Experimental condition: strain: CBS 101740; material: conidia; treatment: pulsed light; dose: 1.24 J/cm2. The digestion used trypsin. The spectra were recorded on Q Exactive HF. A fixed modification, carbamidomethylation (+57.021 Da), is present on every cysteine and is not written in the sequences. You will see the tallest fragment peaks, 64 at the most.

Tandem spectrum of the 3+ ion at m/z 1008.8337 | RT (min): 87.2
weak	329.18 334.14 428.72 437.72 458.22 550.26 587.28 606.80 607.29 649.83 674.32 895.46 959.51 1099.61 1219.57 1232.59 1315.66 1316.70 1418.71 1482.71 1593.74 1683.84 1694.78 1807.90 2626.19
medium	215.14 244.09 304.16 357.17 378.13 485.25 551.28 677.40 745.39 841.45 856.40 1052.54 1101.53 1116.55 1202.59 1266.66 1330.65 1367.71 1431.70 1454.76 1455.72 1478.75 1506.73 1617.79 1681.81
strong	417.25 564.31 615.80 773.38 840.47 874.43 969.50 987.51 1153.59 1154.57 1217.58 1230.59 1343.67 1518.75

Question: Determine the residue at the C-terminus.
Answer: The residue is arginine (R).

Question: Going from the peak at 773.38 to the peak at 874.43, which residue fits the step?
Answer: Peak-to-peak difference 101.05; matches threonine (T), residue mass 101.05.

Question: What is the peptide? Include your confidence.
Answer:
* VREDSSVTLNEIYSTLTM[+15.9949]EYLFLER: 99%

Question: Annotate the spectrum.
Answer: int(TL) = 215.14 | int(NE) = 244.09 | y(2) = 304.16 | int(TLN) = 329.18 | int(LNE) = 357.17 | int(TM[+15.9949]E) = 378.13 | y(3) = 417.25 | b(8)-H2O²⁺ = 428.72 | b(8)²⁺ = 437.72 | int(TLNE) = 458.22 | y(7)²⁺ = 485.25 | y(8)-NH3²⁺ = 550.26 | b(10)²⁺ = 551.28 | y(4) = 564.31 | b(5) = 587.28 | b(11)-H2O²⁺ = 606.80 | b(11)-NH3²⁺ = 607.29 | b(11)²⁺ = 615.80 | y(5) = 677.40 | a(7) = 745.39 | b(7) = 773.38 | y(6) = 840.47 | b(8)-H2O = 856.40 | b(8) = 874.43 | b(16)-H2O²⁺ = 895.46 | a(9) = 959.51 | y(7) = 969.50 | b(9) = 987.51 | y(8)-CH4SO = 1052.54 | y(8) = 1116.55 | y(9)-CH4SO = 1153.59 | a(11) = 1202.59 | y(9) = 1217.58 | b(11) = 1230.59 | y(10) = 1330.65 | b(12) = 1343.67 | y(11)-CH4SO = 1367.71 | y(11) = 1431.70 | a(13) = 1478.75 | b(13) = 1506.73 | y(12) = 1518.75 | y(13) = 1681.81 | b(16) = 1807.90

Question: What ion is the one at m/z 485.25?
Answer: The peak at m/z 485.25 is assigned to y(7)²⁺, which represents the last 7 residues (EYLFLER), charge 2+.

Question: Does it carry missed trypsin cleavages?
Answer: 1; cleavage was missed after R2.